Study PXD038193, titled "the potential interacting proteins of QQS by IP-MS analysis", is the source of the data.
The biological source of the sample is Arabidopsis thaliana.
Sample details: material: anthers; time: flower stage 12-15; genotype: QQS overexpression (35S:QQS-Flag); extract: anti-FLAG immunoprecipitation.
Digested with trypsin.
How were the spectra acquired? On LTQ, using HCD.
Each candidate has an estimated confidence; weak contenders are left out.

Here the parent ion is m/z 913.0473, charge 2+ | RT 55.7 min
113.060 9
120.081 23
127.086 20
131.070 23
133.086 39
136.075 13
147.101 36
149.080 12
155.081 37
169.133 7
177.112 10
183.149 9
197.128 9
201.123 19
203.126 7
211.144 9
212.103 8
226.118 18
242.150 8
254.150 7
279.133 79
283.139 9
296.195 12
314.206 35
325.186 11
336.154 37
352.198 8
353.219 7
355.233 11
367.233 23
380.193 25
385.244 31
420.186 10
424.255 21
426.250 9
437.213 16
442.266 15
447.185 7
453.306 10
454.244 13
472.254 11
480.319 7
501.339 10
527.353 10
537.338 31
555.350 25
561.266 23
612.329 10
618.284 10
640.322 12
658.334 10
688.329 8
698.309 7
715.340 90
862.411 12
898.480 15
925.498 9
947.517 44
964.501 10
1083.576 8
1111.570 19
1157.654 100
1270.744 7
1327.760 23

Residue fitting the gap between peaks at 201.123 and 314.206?
The distance between the peaks is 113.083, which fits the residue mass of leucine or isoleucine (L/I), 113.084.

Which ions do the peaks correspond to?
1157.654 = y10; 947.517 = y8; 314.206 = b3; 537.338 = b6-H2O; 385.244 = b4; 555.350 = b6; 1327.760 = y12; 367.233 = b4-H2O; 201.123 = b2; 136.075 = imm Y; 296.195 = b3-H2O; 355.233 = QLL internal; 527.353 = a6; 501.339 = y4; 242.150 = ALG internal; 688.329 = PAYDQL internal; 1270.744 = y11; 447.185 = PAYD internal; 480.319 = b5-H2O

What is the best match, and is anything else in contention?
SLLALGLPIPAYDQLLK (confidence 0.99)

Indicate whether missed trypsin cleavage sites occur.
There are none.

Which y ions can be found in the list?
y4, y8, y10, y11 and y12.

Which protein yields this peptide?
Glycine--tRNA ligase, chloroplastic/mitochondrial 2 (EDD1, Q8L785), residues 292 to 308; number of other genes with the same peptide: 4.